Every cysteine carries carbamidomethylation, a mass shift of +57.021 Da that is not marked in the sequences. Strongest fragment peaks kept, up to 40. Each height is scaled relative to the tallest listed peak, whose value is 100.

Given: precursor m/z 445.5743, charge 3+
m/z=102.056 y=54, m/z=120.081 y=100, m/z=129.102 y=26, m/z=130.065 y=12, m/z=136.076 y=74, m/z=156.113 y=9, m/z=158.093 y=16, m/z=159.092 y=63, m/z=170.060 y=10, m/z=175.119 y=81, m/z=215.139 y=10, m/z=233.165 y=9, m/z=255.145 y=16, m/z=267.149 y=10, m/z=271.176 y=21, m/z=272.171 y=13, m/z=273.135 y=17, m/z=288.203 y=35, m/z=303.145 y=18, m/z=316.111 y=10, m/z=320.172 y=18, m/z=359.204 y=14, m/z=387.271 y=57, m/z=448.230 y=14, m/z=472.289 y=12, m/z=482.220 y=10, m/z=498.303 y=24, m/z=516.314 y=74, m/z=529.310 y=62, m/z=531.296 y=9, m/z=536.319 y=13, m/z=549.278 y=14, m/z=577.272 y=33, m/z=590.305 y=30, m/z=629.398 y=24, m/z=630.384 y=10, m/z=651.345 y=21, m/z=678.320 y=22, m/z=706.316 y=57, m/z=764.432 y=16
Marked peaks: 175.119 -> y1 +R, 288.203 -> y2 +L, 387.271 -> y3 +V, 516.314 -> y4 +E, 629.398 -> y5 +L, 320.172 -> b2 +YR, 448.230 -> b3 +Q, 577.272 -> b4 +E, 706.316 -> b5 +E, 158.093 -> y1-NH3, 271.176 -> y2-NH3, 498.303 -> y4-H2O, 303.145 -> b2-NH3, 549.278 -> a4, 678.320 -> a5, 102.056 -> immonium E, 136.076 -> immonium Y
Rank 1: YRQEELEVLR, 0.99
Modified residues: none
Share of listed intensity explained: 56%
Cleavages seen: 8 of 9
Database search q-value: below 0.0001
Protein match: Lipoxygenase (VLXC, A0A0R0IYE6)
Protein positions: 189-198
Neutral mass: 1333.701 Da
Order not shown by the fragments: Y1-R2

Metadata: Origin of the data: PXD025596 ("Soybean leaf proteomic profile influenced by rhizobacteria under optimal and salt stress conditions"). Species of origin: Glycine max. Conditions of this sample: material: leaf; setting: growth chamber, vermiculite; time: 28 days after planting. Proteolysis: trypsin. Instrument of acquisition: Q Exactive HF.